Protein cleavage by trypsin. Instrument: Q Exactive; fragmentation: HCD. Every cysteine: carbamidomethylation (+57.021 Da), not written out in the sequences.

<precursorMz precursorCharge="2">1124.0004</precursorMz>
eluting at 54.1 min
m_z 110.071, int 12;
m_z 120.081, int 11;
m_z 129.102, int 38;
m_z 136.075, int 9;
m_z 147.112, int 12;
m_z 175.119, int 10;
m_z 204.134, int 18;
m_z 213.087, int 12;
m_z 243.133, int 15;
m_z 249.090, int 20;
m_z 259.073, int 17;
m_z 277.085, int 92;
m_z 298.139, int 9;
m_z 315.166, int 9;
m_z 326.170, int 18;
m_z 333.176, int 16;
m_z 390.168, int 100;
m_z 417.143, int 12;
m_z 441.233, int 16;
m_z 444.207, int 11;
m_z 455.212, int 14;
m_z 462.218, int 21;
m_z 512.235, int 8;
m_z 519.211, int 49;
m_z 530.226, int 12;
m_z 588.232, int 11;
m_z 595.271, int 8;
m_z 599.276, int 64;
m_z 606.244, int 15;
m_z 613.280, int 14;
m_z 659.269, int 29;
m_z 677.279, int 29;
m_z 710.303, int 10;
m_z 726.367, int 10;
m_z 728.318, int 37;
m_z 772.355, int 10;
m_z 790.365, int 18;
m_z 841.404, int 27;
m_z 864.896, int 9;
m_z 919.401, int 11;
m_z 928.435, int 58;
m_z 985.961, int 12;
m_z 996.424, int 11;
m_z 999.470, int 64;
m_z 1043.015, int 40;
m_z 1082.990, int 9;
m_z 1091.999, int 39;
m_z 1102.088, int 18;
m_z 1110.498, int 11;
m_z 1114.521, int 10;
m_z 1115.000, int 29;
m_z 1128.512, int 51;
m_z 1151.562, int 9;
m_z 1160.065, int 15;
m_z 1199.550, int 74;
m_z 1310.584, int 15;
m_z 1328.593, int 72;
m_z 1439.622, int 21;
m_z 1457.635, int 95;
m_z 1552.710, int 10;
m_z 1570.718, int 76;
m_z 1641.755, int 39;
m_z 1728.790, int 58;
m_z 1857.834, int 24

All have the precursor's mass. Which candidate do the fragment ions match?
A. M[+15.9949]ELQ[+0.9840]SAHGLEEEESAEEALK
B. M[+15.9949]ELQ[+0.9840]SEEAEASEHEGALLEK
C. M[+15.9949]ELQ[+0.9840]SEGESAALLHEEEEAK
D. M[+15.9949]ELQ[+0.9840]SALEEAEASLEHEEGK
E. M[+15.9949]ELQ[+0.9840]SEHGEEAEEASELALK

The peptide is M[+15.9949]ELQ[+0.9840]SALEEAEASLEHEEGK (D).

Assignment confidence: 99%
Labelled peaks:
| m/z | ion |
|---|---|
| 110.071 | immonium H |
| 129.102 | y_1-18 |
| 147.112 | y_1 |
| 204.134 | y_2 |
| 213.087 | b_2-64 |
| 243.133 | int(EL) |
| 249.090 | a_2 |
| 259.073 | b_2-18 |
| 277.085 | b_2 |
| 315.166 | y_3-18 |
| 326.170 | b_3-64 |
| 333.176 | y_3 |
| 390.168 | b_3 |
| 444.207 | y_4-18 |
| 455.212 | b_4-64 |
| 462.218 | y_4 |
| 519.211 | b_4 |
| 588.232 | b_5-18 |
| 599.276 | y_5 |
| 606.244 | b_5 |
| 613.280 | b_6-64 |
| 659.269 | b_6-18 |
| 677.279 | b_6 |
| 710.303 | y_6-18 |
| 726.367 | b_7-64 |
| 728.318 | y_6 |
| 772.355 | b_7-18 |
| 790.365 | b_7 |
| 841.404 | y_7 |
| 864.896 | y_16(2+) |
| 919.401 | b_8 |
| 928.435 | y_8 |
| 985.961 | y_18(2+) |
| 999.470 | y_9 |
| 1091.999 | precursor-64(2+) |
| 1110.498 | y_10-18 |
| 1115.000 | precursor-18(2+) |
| 1128.512 | y_10 |
| 1199.550 | y_11 |
| 1310.584 | y_12-18 |
| 1328.593 | y_12 |
| 1439.622 | y_13-18 |
| 1457.635 | y_13 |
| 1552.710 | y_14-18 |
| 1570.718 | y_14 |
| 1641.755 | y_15 |
| 1728.790 | y_16 |
| 1857.834 | y_17 |